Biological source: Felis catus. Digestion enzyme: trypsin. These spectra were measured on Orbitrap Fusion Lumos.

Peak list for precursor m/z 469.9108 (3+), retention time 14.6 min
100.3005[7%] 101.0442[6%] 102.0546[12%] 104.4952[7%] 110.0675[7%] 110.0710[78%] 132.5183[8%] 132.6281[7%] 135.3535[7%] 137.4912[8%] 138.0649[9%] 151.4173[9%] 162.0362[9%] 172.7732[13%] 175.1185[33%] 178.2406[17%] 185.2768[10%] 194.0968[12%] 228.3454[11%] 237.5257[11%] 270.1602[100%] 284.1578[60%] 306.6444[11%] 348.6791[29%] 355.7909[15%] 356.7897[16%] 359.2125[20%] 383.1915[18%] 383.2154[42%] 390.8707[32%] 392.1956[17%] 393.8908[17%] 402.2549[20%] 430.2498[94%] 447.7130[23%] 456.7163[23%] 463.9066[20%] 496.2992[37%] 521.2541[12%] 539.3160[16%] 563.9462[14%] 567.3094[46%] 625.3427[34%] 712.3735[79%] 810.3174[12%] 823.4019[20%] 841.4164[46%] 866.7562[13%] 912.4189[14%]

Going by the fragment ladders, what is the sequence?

The precursor sits at m/z 469.9108 with charge 3+, so the neutral mass is 1406.711 Da.

The y series is read from the C-terminus and starts from water plus a proton (19.018):
y1 175.1185: +156.1007 = R
y3 383.2154: +208.0969 = a gap that may be A + H (this step gives no order)
y4 496.2992: +113.0838 = L/I
y5 625.3427: +129.0435 = E
y6 712.3735: +87.0308 = S
y7 841.4164: +129.0429 = perhaps E
Step from the last y ion to MH+: 566.30 = an unresolved gap

From the N-terminus, the b series, with one proton (1.007) as its origin:
b1 359.2125: +358.2052 = E with the terminal +229.16
b2 430.2498: +71.0373 = A
b3 567.3094: +137.0596 = H
b? 912.4189: +345.1095 = an unresolved gap

That gives [TMT6plex]-EAH[129.0429]SEL[208.0969]R; these steps do not settle the rest. L = Leu or Ile.

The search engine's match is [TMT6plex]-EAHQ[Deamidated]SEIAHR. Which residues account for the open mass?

Gap 129.0429 -> Q[Deamidated] (129.043)
Gap 208.0969 -> AH (208.096)
Calculated mass 1406.711 Da; observed 1406.711 Da.

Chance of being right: 99%
Assigned peaks: 430.2498: b2, 712.3735: y6, 110.0710: immonium H, 284.1578: b3 2+, 841.4164: y7, 567.3094: b3, 383.2154: y3, 496.2992: y4, 625.3427: y5, 175.1185: y1, 348.6791: b4 2+, 456.7163: b6 2+, 447.7130: b6-H2O 2+, 463.9066: p-H2O 3+, 359.2125: b1, 402.2549: a2, 823.4019: y7-H2O, 383.1915: b5-H2O 2+, 392.1956: b5 2+, 539.3160: a3, 912.4189: b6, 102.0546: immonium E